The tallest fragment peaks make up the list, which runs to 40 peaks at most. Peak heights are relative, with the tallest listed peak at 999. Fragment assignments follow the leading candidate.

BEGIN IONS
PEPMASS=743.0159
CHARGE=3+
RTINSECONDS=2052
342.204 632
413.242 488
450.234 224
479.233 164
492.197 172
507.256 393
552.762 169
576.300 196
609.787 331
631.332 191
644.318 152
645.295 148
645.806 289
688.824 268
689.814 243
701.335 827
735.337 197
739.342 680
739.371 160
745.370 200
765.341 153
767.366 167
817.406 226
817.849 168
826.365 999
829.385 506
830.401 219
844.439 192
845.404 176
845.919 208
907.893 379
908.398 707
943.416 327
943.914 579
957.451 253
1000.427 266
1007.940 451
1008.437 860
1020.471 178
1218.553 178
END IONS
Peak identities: 450.234 [y4], 507.256 [y5], 644.318 [y6], 701.335 [y7], 829.385 [y8], 957.451 [y9], 479.233 [y9++], 552.762 [y10++], 1218.553 [y11], 609.787 [y11++], 645.295 [y12++], 688.824 [y13++], 739.342 [y14++], 826.365 [y15++], 907.893 [y16++], 943.416 [y17++], 1007.940 [y18++], 342.204 [b3], 413.242 [b4], 576.300 [b5], 817.849 [y15-NH3++], 908.398 [y16++ isotope], 943.914 [y17++ isotope], 1008.437 [y18++ isotope]
Putative IDs:
1) VIEAYC[+71.0371]TSANFQQGHGSSTR [very strong]
Mods: propionamide on C6 | Precursor mass error: +6.1 ppm | Bond coverage: 15 of 19 | Protein's organism: Homo sapiens | Neutral mass: 2226.026 Da | Order taken from the database: V1-I2, S17-R20

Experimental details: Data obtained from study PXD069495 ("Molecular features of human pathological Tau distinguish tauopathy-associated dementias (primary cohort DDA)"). The origin of the sample is Homo sapiens. Sample conditions: material: cerebral cortex; clinical group: chronic traumatic encephalopathy; extract: sarkosyl-insoluble fraction. For digestion, trypsin was used. The measurements were made on timsTOF Pro.